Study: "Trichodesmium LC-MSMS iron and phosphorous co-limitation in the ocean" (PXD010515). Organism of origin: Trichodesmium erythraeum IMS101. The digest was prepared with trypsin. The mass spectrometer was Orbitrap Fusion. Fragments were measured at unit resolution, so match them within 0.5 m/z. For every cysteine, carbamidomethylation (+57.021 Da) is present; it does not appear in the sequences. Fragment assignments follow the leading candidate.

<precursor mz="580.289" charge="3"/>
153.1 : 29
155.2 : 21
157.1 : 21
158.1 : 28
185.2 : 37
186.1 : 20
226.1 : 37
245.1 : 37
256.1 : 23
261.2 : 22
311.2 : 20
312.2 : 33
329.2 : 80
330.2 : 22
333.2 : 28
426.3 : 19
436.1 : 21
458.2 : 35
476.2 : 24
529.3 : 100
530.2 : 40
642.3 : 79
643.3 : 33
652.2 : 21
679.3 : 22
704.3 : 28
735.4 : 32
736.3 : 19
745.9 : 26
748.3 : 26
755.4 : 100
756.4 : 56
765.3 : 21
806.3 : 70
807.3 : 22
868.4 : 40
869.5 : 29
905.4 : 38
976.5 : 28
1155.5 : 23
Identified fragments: y3 329.2, y4 458.2, y5 529.3, y6 642.3, y7 755.4, y8 868.4, y13++ 704.3, b3 333.2, b8++ 436.1, y1-H2O 157.1, y3-H2O 311.2, a2 or y1-NH3 158.1, y5 iso1 530.2, y6 iso1 643.3, y7 iso1 756.4
Rank 1: NAM(+15.99)NTGEHLLIAEPGR [very strong, 99%]
Modified residues: oxidation on M3 | Matched intensity: 50% | Backbone bonds with an ion: 7 of 15 | Protein: Aldose 1-epimerase (Tery_3963, Q10XN6) | Taxon: Trichodesmium erythraeum